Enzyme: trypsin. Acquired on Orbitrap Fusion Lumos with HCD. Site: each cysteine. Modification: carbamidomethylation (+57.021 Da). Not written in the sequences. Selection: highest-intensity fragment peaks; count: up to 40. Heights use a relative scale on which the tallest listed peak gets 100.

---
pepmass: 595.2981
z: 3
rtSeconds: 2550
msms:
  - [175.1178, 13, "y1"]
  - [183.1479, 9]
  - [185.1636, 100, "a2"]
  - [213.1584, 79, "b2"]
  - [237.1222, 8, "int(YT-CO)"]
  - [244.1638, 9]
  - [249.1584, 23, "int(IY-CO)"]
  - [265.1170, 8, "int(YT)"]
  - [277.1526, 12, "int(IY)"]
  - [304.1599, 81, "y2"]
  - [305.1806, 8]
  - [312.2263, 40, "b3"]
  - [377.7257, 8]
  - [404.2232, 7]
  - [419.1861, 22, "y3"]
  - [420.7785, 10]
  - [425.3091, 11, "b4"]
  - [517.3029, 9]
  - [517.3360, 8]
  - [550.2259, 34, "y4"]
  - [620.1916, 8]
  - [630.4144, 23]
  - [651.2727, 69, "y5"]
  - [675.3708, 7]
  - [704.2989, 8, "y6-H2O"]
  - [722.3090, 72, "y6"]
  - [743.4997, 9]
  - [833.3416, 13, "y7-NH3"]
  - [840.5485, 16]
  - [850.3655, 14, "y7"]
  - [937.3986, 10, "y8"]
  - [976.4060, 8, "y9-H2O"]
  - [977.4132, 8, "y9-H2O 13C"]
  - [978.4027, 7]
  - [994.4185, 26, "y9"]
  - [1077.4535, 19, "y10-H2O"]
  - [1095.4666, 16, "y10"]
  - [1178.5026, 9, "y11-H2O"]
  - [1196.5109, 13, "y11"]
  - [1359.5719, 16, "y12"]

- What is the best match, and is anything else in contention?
  IVVIYTTGSQATMDER [99%]

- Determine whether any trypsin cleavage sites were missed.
  Zero.

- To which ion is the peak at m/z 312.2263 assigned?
  Ion: b3. m/z: 312.2263. Corresponds to the first 3 residues (IVV), charge 1+.